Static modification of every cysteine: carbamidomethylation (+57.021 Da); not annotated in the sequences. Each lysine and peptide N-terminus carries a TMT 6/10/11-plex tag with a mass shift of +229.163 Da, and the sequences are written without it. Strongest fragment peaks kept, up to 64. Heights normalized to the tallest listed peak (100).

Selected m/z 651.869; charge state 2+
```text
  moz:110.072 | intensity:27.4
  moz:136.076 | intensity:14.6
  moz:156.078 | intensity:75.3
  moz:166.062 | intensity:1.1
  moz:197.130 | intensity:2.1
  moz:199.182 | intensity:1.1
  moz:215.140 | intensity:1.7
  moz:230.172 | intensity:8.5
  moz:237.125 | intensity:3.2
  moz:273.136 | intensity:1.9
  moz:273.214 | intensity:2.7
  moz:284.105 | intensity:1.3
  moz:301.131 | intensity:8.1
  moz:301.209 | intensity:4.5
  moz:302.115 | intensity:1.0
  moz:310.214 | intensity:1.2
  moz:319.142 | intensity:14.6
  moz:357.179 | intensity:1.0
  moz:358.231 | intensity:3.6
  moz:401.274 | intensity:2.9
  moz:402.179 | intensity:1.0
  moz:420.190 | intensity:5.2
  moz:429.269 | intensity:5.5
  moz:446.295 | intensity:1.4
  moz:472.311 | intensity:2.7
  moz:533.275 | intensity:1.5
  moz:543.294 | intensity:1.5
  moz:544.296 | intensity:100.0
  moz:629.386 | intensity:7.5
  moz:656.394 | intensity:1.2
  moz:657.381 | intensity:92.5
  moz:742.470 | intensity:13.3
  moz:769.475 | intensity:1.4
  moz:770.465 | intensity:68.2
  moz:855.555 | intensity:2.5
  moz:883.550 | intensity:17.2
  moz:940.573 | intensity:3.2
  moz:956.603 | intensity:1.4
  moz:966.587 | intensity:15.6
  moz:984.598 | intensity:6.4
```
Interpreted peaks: {"imm(H)": 110.07, "imm(Y)": 136.08, "y1": 156.08, "int(IT-H2O)": 197.13, "int(IT)": 215.14, "whole tag": 230.17, "a1": 273.21, "y2-H2O": 301.13, "b1": 301.21, "y2": 319.14, "int(GADL)": 357.18, "b2": 358.23, "a3": 401.27, "y3-H2O": 402.18, "y3": 420.19, "b3": 429.27, "y4": 533.28, "b4": 544.30, "a5": 629.39, "b5": 657.38, "a6": 742.47, "b6": 770.47, "a7": 855.56, "b7": 883.55, "a8": 956.60, "b8-H2O": 966.59, "b8": 984.60}
Shortlist:
- AGADLIITYH (almost certain)
Mods: only the fixed ones
Molecular formula: C57[13C]4H96N13[15N]O17
Theoretical neutral mass: 1301.7182 Da
Protein match: Delta-aminolevulinic acid dehydratase (Dhaf_3351, B8G2L9)
Position in protein: 304-313
Specificity: one end was not made by the enzyme
Stretches of unproven order: none

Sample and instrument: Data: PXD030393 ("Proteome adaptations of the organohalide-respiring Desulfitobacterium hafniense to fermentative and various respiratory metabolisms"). The analysed material came from Desulfitobacterium hafniense DCB-2. Experimental condition: strain: DCB-2; material: cells; extract: OFF-Gel peptide fraction; fraction: 05. Digestion enzyme: trypsin. Instrument = Orbitrap Fusion Lumos; fragmentation = HCD.